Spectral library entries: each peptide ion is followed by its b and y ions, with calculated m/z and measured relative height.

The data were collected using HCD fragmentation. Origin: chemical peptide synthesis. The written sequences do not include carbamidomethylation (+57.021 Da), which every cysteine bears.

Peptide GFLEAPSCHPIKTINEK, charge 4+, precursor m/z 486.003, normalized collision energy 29
147.113	6 y1
205.097	21 b2
276.155	3 y2
318.181	6 b3
366.716	1 y6^2+
390.198	4 y3
442.899	1 y11^3+
471.785	11 y8^2+
475.250	100 y12^3+
498.929	17 y13^3+
503.282	2 y4
540.314	5 y9^2+
579.638	2 y15^3+
604.330	5 y5
620.329	7 y10^2+
663.845	27 y11^2+
669.337	2 b12^2+
712.372	72 y12^2+
732.425	5 y6
747.890	48 y13^2+
812.412	10 y14^2+
845.509	1 y7
942.562	11 y8
1079.621	2 y9

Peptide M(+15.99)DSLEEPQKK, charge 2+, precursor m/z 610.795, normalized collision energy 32
147.113	23 y1
263.070	94 b2
275.208	23 y2
350.102	40 b3
403.266	5 y3
436.248	5 y7^2+
463.186	7 b4
479.764	28 y8^2+
500.319	100 y4
537.277	6 y9^2+
592.228	11 b5
629.362	39 y5
721.271	9 b6
758.404	67 y6
871.488	48 y7
958.520	64 y8
1073.547	20 y9

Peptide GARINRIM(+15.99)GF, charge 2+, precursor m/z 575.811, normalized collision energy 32
129.066	37 b2
166.086	87 y1
223.108	100 y2
285.167	50 b3
334.701	70 b6^2+
370.143	47 y3
493.272	18 b9^2+
512.294	14 b5
753.371	47 y6
866.455	63 y7

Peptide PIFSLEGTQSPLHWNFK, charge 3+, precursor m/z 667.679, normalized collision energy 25
147.113	4 y1
211.144	49 b2
294.181	3 y2
358.213	12 b3
366.185	2 y5^2+
408.224	4 y3
422.727	1 y6^2+
445.245	7 b4
471.253	8 y7^2+
514.769	5 y8^2+
558.329	4 b5
578.799	2 y9^2+
594.303	7 y4
629.322	2 y10^2+
657.833	17 y11^2+
687.371	6 b6
704.367	3 b13^2+
722.354	23 y12^2+
731.362	5 y5
744.393	2 b7
778.896	13 y13^2+
797.407	2 b14^2+
822.412	28 y14^2+
844.446	2 y6
845.440	1 b8
854.428	1 b15^2+
895.947	100 y15^2+
941.499	11 y7
952.489	10 y16^2+
1028.531	6 y8
1060.531	2 b10
1156.590	2 y9
1314.659	2 y11
1443.702	1 y12

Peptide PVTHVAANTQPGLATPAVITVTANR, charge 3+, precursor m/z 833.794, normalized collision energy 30
175.119	6 y1
197.128	5 b2
289.162	1 y2
298.176	2 b3
338.692	1 b7^2+
360.199	3 y3
395.714	5 b8^2+
435.235	8 b4
446.238	10 b9^2+
461.247	9 y4
510.267	14 b10^2+
521.306	12 y10^2+
534.303	14 b5
558.793	3 b11^2+
560.315	8 y5
571.830	3 y11^2+
587.304	10 b12^2+
605.341	10 b6
643.846	5 b13^2+
661.363	25 y6
676.378	12 b7
679.365	4 b14^2+
729.889	3 b15^2+
740.928	10 y15^2+
774.447	24 y7
790.421	13 b8
873.515	15 y8
891.468	10 b9
944.552	8 y9
1019.527	47 b10
1041.605	100 y10
1142.653	21 y11
1173.601	4 b12
1213.690	18 y12
1286.685	4 b13
1357.722	5 b14
1383.795	3 y14
1458.770	3 b15
1480.848	11 y15